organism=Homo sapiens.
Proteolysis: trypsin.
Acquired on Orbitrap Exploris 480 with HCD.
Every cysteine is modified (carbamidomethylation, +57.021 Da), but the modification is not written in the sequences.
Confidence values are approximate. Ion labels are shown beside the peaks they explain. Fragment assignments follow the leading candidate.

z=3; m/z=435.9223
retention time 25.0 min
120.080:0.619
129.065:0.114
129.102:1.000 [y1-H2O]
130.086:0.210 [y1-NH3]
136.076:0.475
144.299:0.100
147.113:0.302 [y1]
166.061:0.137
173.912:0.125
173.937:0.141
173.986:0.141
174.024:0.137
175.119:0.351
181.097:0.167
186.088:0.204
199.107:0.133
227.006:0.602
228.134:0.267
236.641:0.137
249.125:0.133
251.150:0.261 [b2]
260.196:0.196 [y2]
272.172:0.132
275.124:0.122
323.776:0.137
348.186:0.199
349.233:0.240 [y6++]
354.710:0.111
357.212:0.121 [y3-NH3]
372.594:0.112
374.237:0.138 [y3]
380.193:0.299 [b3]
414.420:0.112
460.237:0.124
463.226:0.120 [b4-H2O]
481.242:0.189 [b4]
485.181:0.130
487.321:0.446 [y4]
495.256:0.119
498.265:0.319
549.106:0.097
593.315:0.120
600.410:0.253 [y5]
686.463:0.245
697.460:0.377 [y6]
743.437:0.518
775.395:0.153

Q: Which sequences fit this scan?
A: IHETQPLLNLK
Probability correct: 0.99
Could also be: -

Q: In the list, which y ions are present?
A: y1, y2, y3, y4, y5 and y6.

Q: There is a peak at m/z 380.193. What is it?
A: m/z 380.193 = b3; the first 3 residues (IHE), charge 1+.